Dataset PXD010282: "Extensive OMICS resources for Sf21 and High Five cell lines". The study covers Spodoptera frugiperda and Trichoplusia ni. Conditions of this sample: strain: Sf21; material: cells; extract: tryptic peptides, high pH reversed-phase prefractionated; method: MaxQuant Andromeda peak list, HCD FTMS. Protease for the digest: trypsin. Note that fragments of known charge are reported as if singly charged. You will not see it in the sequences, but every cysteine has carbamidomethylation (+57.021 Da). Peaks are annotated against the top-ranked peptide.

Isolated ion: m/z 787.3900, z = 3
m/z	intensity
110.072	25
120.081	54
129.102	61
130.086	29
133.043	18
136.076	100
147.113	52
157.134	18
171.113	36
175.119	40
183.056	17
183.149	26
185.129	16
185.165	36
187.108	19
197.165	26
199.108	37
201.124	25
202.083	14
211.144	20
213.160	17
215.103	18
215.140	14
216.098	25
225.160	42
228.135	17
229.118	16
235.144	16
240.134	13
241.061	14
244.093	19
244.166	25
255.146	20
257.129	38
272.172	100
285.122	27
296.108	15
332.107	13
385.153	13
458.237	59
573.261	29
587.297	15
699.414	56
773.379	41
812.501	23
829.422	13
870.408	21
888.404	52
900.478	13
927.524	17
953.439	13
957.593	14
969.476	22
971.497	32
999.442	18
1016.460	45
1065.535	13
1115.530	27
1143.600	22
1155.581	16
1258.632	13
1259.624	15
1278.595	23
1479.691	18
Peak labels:
- immonium Y, 136.076
- y2, 272.172
- y4, 458.237
- y8, 888.404
- y9, 1016.460
- y7, 773.379
- y1, 175.119
- y5, 573.261
- y10, 1115.530
- b2, 216.098
- y11, 1278.595
- b9, 969.476
- b8, 870.408
- y2-NH3, 255.146
- y9-NH3, 999.442
- b10-NH3, 1065.535
ID: NTGLQNQNVLYVQDSLDGEPR
Certainty: secure
Error: +3.3 ppm | Explained intensity: 36% | Order not fixed by the main ion series: N1-T2, G3-N8, S15-L16, G18-E19